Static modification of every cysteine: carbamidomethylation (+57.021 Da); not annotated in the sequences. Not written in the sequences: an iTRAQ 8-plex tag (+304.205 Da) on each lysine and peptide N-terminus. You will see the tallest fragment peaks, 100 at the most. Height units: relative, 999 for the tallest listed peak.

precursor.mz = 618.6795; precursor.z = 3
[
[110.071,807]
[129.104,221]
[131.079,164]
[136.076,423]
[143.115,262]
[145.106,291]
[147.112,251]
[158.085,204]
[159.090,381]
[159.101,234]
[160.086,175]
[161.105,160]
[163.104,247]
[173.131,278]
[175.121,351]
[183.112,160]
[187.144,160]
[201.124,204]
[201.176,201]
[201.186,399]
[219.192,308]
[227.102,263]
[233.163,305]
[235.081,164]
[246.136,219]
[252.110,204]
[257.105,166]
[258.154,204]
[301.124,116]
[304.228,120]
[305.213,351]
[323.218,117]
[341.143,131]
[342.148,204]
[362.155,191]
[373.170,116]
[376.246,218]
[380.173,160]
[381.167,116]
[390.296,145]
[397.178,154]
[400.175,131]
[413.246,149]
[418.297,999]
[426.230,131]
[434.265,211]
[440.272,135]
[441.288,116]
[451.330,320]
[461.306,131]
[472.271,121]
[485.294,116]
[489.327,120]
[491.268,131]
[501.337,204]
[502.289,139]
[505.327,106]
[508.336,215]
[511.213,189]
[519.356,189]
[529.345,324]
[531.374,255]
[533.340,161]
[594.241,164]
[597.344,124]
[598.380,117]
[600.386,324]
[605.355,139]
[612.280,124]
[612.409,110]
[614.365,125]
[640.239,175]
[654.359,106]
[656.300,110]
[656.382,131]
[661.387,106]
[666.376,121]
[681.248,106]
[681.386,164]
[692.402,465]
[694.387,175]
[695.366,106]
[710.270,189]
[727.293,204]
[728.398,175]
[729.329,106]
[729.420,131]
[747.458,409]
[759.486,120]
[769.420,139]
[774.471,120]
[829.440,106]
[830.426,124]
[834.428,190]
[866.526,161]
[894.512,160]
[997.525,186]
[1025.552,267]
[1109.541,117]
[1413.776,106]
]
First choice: LTVEFMHYVIAAR
Match confidence: very strong, 99%
PTMs: only the fixed ones
Formula: C79[13C]7H136N21[15N]O21S
Matched intensity: 28%
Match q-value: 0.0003
Protein match: Pescadillo homolog (PES1, A0ABI7ZVT4)
Taxon: Felis catus
Observed mass: 1853.017 Da
Order taken from the database: T2-E4, V9-I10
Fragment ions: y1 at 175.12, y3++ at 159.10, y5 at 529.35, y6 at 692.40, b1 at 418.30, b4 at 747.46, b5 at 894.51, b6 at 1025.55, b10++ at 769.42, y4-NH3 at 413.25, b2-H2O at 501.34, a1 at 390.30, a5 at 866.53, imm(H) at 110.07, imm(Y) at 136.08, cleaved tag at 305.21

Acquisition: Sample origin: Felis catus. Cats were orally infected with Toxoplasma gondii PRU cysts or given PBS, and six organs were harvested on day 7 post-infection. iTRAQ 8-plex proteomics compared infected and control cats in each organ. Conditions of this sample: time: 7 days post-infection. Peptides were produced with trypsin as the protease. Measured on TripleTOF 5600.